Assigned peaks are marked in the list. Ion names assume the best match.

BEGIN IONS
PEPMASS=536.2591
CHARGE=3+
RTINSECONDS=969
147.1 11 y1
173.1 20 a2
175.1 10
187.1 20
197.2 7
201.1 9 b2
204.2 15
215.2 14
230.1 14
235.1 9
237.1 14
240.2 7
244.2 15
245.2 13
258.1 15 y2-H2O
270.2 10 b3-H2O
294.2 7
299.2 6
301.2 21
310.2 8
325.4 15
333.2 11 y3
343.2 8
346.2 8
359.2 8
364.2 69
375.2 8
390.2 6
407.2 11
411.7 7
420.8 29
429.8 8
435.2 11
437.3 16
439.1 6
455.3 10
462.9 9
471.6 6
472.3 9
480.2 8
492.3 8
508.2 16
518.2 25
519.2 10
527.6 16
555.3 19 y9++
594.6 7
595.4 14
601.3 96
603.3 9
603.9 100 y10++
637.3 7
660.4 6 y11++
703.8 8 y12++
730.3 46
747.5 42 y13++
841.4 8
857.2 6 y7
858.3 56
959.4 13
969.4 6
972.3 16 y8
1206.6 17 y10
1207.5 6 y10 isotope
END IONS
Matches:
1. ISSIPHDLC[Carbamidomethyl]HNGEK 99%
Calculated mass: 1605.7569 Da; Error: -0.9 ppm; Protein: Stromal interaction molecule 2 (STIM2, Q9P246); Residues: 717-730; Taxon: Homo sapiens

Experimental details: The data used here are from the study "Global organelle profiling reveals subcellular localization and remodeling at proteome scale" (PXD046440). The study's record names Homo sapiens and Human coronavirus OC43. The sample: strain: HEK293; material: cells. Protein cleavage by trypsin. The measurements used Orbitrap Fusion Lumos as the mass spectrometer and HCD for fragmentation. Fragment masses are of low resolution, good to about 0.5 m/z.